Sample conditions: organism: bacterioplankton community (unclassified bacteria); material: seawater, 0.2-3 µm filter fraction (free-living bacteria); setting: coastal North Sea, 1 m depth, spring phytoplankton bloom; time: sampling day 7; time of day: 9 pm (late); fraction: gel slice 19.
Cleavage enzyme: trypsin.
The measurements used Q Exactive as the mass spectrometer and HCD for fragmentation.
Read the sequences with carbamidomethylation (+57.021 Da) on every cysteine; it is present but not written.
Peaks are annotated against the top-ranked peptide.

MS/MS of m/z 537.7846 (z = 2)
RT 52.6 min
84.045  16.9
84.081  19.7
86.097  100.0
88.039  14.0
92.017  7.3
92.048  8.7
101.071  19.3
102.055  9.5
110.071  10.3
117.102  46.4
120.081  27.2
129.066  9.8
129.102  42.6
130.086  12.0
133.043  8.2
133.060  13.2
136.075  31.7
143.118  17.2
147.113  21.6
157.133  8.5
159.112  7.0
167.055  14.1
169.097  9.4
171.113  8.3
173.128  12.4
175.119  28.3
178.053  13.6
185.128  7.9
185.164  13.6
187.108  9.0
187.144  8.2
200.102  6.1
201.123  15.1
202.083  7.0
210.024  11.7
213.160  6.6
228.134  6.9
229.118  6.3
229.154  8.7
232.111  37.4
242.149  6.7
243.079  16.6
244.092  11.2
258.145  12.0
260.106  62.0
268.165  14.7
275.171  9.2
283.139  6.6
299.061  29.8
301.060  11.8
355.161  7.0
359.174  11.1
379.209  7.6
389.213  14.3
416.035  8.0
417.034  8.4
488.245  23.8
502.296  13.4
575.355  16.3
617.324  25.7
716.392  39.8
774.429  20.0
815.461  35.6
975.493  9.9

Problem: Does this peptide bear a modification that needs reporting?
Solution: Negative.

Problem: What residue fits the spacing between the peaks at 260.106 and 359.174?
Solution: For a gap of 99.068, the match is valine (V), with residue mass 99.068.

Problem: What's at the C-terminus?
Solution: The residue is lysine (K).

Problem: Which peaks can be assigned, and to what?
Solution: 147.113 y1 +K, 275.171 y2 +Q, 389.213 y3 +N, 502.296 y4 +L, 617.324 y5 +D, 716.392 y6 +V, 815.461 y7 +V, 975.493 y8 +C, 488.245 y8^2, 260.106 b2 +VC, 359.174 b3 +V, 129.102 y1-H2O, 130.086 y1-NH3, 258.145 y2-NH3, 232.111 a2, 84.045 imm Q-NH3, 84.081 imm K-NH3, 86.097 imm L/I, 88.039 imm D, 101.071 imm Q, 133.043 imm C(cam)

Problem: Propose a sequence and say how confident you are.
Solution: VCVVDLNQK - 0.99

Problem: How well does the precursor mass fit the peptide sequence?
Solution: m/z calculated: 537.7842. Resulting error: +0.7 ppm.

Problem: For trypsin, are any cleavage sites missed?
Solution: Missed cleavages: none.

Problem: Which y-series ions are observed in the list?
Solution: y1, y2, y3, y4, y5, y6, y7 and y8.